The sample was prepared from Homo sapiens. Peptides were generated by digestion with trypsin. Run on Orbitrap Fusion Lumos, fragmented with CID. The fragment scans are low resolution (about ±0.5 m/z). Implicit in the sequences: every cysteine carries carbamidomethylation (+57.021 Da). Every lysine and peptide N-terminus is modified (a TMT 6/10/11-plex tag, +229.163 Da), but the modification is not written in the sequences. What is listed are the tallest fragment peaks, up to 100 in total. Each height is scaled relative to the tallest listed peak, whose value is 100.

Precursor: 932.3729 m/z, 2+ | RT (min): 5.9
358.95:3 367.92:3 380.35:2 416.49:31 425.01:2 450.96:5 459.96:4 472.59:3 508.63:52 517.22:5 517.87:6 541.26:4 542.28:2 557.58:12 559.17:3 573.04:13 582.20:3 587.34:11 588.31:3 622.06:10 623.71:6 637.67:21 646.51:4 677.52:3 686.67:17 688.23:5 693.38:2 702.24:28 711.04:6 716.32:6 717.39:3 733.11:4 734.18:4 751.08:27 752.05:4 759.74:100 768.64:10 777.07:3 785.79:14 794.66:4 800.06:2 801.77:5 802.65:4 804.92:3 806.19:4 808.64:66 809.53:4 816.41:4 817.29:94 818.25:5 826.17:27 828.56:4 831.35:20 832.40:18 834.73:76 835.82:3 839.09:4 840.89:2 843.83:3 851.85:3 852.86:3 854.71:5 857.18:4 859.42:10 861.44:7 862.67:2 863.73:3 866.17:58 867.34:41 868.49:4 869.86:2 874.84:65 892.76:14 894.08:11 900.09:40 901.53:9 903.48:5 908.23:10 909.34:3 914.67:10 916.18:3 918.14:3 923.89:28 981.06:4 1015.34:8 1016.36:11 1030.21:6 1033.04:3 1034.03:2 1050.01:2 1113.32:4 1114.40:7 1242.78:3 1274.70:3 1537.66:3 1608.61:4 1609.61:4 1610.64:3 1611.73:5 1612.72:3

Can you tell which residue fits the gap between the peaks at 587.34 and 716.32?
Subtraction gives 128.98, which matches the residue mass of glutamate (E) (129.04).

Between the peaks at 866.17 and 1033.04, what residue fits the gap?
Taking the difference yields 166.87, in agreement with serine (S) with phosphorylation, residue mass 167.00.

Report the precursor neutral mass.
In daltons, 1862.731, from (m/z − 1.00728) × 2.

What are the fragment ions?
{"b5-H3PO4++": 508.63, "b6-H3PO4++": 573.04, "b1+": 587.34, "b1+ M+1": 588.31, "y5+": 622.06, "b7-H3PO4++": 637.67, "b8-H3PO4++": 702.24, "b2+": 716.32, "b2+ M+1": 717.39, "y6-H2O+": 733.11, "y6+": 751.08, "y6+ M+1": 752.05, "b9-H3PO4++": 759.74, "b9++": 808.64, "b10-H3PO4++": 817.29, "b3+": 831.35, "y7+": 866.17, "y7+ M+1": 867.34, "y8+": 1033.04, "y8+ M+1": 1034.03, "b5+": 1113.32}

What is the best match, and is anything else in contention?
  KEDS(ph)DEEEDDD	high, 99%

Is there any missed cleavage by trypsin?
1, on the C-terminal side of K1.